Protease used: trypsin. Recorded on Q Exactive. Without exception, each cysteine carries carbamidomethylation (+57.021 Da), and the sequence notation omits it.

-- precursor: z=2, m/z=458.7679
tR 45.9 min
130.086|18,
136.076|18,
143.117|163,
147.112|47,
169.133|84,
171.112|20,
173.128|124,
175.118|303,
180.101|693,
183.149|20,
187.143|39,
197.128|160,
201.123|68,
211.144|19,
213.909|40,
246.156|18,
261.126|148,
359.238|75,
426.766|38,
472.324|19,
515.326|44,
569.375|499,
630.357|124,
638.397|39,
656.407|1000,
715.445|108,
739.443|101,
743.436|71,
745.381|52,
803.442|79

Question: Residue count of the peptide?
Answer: Its length is 8 residues.

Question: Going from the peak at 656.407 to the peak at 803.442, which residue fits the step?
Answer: The interval measures 147.035 and matches methionine (M) with oxidation, residue mass 147.035.

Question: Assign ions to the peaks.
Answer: 656.407 is y(6), 569.375 is y(5), 175.118 is y(1), 197.128 is b(2)-CH4SO, 261.126 is b(2), 739.443 is y(7)-CH4SO, 803.442 is y(7), 359.238 is y(3), 638.397 is y(6)-H2O, 426.766 is precursor-CH4SO++, 183.149 is PI-CO internal, 211.144 is PI internal, 472.324 is y(4), 246.156 is y(2)

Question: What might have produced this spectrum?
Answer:
1. LM(+15.99)SPILAR	0.99

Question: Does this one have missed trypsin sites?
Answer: None.

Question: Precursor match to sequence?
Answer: +0.1 ppm, based on a calculated m/z of 458.7679.

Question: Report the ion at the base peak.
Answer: The signal at m/z 656.407 corresponds to y(6), namely the last 6 residues (SPILAR), charge 1+.